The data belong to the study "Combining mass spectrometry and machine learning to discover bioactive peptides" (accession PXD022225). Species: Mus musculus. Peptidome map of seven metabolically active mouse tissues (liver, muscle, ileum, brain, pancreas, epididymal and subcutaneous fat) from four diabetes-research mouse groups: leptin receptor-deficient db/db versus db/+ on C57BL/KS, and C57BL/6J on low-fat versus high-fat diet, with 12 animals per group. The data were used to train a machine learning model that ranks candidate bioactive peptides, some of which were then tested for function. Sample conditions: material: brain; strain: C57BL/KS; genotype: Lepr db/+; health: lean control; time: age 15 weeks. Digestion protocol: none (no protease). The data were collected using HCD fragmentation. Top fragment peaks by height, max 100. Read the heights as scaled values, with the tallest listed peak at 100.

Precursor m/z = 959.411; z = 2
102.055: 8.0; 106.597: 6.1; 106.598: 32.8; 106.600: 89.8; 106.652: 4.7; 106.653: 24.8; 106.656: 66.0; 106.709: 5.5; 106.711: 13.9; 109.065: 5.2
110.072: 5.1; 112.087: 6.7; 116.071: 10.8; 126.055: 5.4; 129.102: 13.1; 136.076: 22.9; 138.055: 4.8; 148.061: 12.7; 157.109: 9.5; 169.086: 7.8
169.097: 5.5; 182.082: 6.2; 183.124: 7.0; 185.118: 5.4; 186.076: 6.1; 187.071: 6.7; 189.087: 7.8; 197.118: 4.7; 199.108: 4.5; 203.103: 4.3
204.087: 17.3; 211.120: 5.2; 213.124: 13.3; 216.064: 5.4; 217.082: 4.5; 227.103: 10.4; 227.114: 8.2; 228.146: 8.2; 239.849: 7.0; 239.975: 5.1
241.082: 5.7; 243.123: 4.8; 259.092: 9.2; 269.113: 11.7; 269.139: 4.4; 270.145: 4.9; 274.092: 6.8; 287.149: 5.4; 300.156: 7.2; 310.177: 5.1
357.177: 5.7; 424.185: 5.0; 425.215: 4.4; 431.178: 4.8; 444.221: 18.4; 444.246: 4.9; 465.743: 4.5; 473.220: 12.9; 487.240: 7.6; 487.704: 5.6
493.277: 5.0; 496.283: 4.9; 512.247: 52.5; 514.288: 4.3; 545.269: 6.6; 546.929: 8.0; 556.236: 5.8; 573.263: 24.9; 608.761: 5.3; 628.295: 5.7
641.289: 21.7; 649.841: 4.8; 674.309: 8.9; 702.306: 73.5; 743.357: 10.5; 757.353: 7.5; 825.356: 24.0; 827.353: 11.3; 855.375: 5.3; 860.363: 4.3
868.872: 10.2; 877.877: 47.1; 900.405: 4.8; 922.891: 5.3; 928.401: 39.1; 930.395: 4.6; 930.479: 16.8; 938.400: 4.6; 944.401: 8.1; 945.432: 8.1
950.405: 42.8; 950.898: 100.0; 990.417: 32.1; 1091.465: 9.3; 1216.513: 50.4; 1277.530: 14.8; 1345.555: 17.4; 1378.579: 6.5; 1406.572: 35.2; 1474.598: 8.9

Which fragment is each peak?
y1 182.082; y2 269.113; y3 425.215; y4 512.247; y5 641.289; y7 827.353; y8 990.417; y10 1216.513; y10²⁺ 608.761; y11 1345.555; y12 1474.598; b2 228.146; b4 444.221; b5 573.263; b6 702.306; b8 928.401; b9 1091.465; b11 1277.530; b12 1406.572; b14²⁺ 825.356; b15²⁺ 868.872; b2-NH3 211.120; b5-NH3 556.236; b15-NH3²⁺ 860.363; a5 545.269; a6 674.309; a8 900.405; a12 1378.579; p-H2O²⁺ 950.405; p-NH3²⁺ 950.898; internal GE 187.071; internal SE-CO 189.087; internal EP-CO 199.108; internal SE 217.082; internal EP 227.103; internal EE-H2O 241.082; internal EE 259.092; imm E 102.055; imm R-NH3 112.087; imm Y 136.076

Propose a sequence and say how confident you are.
1) RASEEEPEYGEESRSY (prob. 0.99)